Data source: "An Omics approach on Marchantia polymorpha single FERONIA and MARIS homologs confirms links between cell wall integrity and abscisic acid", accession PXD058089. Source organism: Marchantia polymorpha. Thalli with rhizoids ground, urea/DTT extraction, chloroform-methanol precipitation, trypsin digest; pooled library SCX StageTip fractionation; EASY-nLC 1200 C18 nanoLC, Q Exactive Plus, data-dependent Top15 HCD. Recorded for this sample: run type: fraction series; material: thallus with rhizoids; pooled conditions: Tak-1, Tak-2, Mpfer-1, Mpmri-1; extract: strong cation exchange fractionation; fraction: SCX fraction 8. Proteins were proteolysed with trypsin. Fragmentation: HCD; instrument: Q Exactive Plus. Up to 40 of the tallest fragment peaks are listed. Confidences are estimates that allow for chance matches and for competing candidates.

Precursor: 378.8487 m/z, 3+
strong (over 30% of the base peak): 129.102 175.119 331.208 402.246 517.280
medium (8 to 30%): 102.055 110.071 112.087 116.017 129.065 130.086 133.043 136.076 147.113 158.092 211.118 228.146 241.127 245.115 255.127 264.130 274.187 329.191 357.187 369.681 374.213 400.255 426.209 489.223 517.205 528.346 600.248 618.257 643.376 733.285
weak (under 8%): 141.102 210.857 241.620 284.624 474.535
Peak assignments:
102.055	Imm-E
112.087	Imm-R-NH3
129.065	internal AG
133.043	Imm-C(cam)
158.092	y_1-NH3
175.119	y_1
211.118	b_2-NH3
228.146	b_2
274.187	y_2
329.191	a_3
331.208	y_3
357.187	b_3
402.246	y_4
517.280	y_5
600.248	b_5-H2O
618.257	b_5
733.285	b_6
Proposed sequence: AREC(cam)TDAGVR
Conf.: high, 99%
Modifications: carbamidomethylation on C4
Theoretical neutral mass: 1133.5248 Da
Bond coverage: 7 of 9
Neutral mass: 1133.524 Da